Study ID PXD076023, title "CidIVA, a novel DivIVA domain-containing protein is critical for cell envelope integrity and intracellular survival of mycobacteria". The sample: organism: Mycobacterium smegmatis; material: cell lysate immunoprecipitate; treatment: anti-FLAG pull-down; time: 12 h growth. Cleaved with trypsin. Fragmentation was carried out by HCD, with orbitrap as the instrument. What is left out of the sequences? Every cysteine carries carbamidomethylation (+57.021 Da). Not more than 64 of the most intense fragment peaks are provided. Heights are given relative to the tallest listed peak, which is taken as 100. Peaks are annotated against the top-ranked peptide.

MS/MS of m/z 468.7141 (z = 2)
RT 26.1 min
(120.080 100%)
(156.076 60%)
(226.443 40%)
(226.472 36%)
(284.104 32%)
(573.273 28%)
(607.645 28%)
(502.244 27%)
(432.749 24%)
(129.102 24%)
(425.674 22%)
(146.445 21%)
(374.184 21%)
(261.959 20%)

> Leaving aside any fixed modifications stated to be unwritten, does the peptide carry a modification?
Modifications to report: none.

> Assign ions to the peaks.
ion	m/z
F immonium	120.080
y1	156.076
y3	374.184
y5	502.244
y6	573.273

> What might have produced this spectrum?
ESFAGAAFH
Assignment confidence: 99%

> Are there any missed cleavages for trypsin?
No.

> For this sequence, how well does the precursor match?
Calculation gives m/z 468.7141, hence an error of -0.1 ppm.